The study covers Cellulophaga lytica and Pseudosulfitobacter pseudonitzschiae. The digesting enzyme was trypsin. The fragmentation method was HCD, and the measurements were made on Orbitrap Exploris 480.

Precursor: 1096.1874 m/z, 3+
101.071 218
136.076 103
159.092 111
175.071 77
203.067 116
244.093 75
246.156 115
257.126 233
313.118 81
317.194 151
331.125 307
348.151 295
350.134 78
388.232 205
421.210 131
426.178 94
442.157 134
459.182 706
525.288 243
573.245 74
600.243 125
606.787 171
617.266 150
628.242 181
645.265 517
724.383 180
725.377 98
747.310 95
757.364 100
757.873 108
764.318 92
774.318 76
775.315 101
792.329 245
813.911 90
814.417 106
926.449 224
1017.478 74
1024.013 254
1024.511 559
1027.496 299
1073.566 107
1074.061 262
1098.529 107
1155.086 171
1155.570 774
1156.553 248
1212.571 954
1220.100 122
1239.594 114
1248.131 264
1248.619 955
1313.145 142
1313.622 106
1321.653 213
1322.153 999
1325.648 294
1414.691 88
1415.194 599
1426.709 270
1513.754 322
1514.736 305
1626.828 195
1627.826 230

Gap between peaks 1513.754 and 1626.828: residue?
The spacing comes out at 113.074. That corresponds to leucine or isoleucine (L/I), residue mass 113.084.

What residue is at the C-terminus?
R = arginine.

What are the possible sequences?
SDQQWFGEYVGTYVLSTLGGATSDQAHAAAR
Certainty: secure, 99%

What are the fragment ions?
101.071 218 imm. Q
136.076 103 imm. Y
159.092 111 imm. W
175.071 77 a2
203.067 116 b2
244.093 75 internal DQ
246.156 115 y2
257.126 233 internal QQ
313.118 81 b3-H2O
317.194 151 y3
331.125 307 b3
348.151 295 ?
350.134 78 internal GEY
388.232 205 y4
421.210 131 internal YVGT
426.178 94 ?
442.157 134 b4-NH3
459.182 706 b4
525.288 243 y5
573.245 74 ?
600.243 125 ?
606.787 171 y13^2
617.266 150 a5
628.242 181 b5-NH3
645.265 517 b5
724.383 180 y7
725.377 98 ?
747.310 95 ?
757.364 100 y16^2
757.873 108 ?
764.318 92 ?
774.318 76 b6-H2O
775.315 101 b6-NH3
792.329 245 b6
813.911 90 y17^2
814.417 106 y17^2+i
926.449 224 y9
1017.478 74 ?
1024.013 254 y21^2
1024.511 559 y21^2+i
1027.496 299 y10
1073.566 107 y22^2
1074.061 262 y22^2+i
1098.529 107 y11
1155.086 171 y23^2
1155.570 774 y12
1156.553 248 ?
1212.571 954 y13
1220.100 122 ?
1239.594 114 y25-NH3^2
1248.131 264 y25^2
1248.619 955 ?
1313.145 142 y26-NH3^2
1313.622 106 ?
1321.653 213 y26^2
1322.153 999 ?
1325.648 294 y14
1414.691 88 y27^2
1415.194 599 ?
1426.709 270 y15
1513.754 322 y16
1514.736 305 ?
1626.828 195 y17
1627.826 230 y17+i

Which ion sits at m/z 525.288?
At m/z 525.288 the ion is y5, which denotes the last 5 residues (HAAAR), charge 1+.

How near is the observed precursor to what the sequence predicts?
Calc. m/z 1096.1848, error +2.3 ppm.

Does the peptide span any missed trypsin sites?
Missed sites: 0.